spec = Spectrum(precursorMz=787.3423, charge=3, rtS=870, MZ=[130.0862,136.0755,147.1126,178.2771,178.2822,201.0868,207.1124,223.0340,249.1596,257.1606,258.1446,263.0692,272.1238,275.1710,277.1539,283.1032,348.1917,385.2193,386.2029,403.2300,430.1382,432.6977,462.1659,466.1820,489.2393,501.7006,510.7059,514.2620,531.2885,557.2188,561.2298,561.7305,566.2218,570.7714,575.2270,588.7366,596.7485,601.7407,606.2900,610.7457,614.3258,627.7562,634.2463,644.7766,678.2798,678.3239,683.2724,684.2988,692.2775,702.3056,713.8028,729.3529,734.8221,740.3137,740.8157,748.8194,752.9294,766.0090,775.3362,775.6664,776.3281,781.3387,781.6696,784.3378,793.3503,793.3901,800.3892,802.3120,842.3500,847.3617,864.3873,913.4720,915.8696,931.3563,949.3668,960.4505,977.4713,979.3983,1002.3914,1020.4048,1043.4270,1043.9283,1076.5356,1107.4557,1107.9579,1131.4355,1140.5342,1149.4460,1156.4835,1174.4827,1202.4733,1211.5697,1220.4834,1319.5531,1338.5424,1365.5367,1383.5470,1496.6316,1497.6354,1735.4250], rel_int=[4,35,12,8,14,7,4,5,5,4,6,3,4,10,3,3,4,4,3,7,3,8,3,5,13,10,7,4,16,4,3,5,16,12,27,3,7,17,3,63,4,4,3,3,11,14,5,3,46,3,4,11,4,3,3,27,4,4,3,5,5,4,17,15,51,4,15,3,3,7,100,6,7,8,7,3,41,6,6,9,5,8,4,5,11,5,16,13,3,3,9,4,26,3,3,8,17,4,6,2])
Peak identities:
147.11: y1
275.17: y2
403.23: y3
531.29: y4
678.32: y5
793.35: y6
864.39: y7
432.70: y7(2+)
977.47: y8
489.24: y8(2+)
1140.53: y9
570.77: y9(2+)
1211.57: y10
606.29: y10(2+)
949.37: b8
1020.40: b9
510.71: b9(2+)
1149.45: b10
575.23: b10(2+)
1220.48: b11
610.75: b11(2+)
1383.55: b12
692.28: b12(2+)
1496.63: b13
748.82: b13(2+)
784.34: b14(2+)
979.40: b17(2+)
1043.43: b18(2+)
1107.46: b19(2+)
130.09: y1-17
257.16: y2-18
258.14: y2-17
385.22: y3-18
386.20: y3-17
514.26: y4-17
614.33: y5-64
729.35: y6-64
775.34: y6-18
776.33: y6-17
800.39: y7-64
847.36: y7-17
913.47: y8-64
960.45: y8-17
1076.54: y9-64
283.10: b3-18
430.14: b4-18
802.31: b7-18
931.36: b8-18
466.18: b8-18(2+)
1002.39: b9-18
501.70: b9-18(2+)
1131.44: b10-18
566.22: b10-18(2+)
1156.48: b11-64
1202.47: b11-18
601.74: b11-18(2+)
1319.55: b12-64
1365.54: b12-18
683.27: b12-18(2+)
766.01: parent-64(3+)
781.34: parent-18(3+)
781.67: parent-17(3+)
201.09: internal EA
249.16: internal YL-28
263.07: internal DM[Oxidation]
272.12: internal AEA
277.15: internal YL
348.19: internal AYL
462.17: internal ADM[Oxidation]Q
136.08: Imm-Y
1043.93: b18(2+)+i
1107.96: b19(2+)+i
1497.64: b13+i
ID: EGNM[Oxidation]SREEAEAYLADM[Oxidation]QQQK, probability 99%
Modified residues: oxidation on M4 and oxidation on M16
Chemical formula: C94H150N28O39S2
Monoisotopic mass: 2359.0056 Da
Error: -0.2 ppm
Share of listed intensity explained: 88%
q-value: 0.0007
Source protein: Sulfite reductase [NADPH] flavoprotein alpha-component (cysJ, O32214)
Order not fixed by the main ion series: E1-E8

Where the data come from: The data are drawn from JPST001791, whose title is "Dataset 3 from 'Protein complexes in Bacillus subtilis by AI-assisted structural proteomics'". The origin of the sample is Bacillus subtilis subsp. subtilis str. 168. Proteolysis: trypsin. Instrument | Orbitrap Fusion Lumos.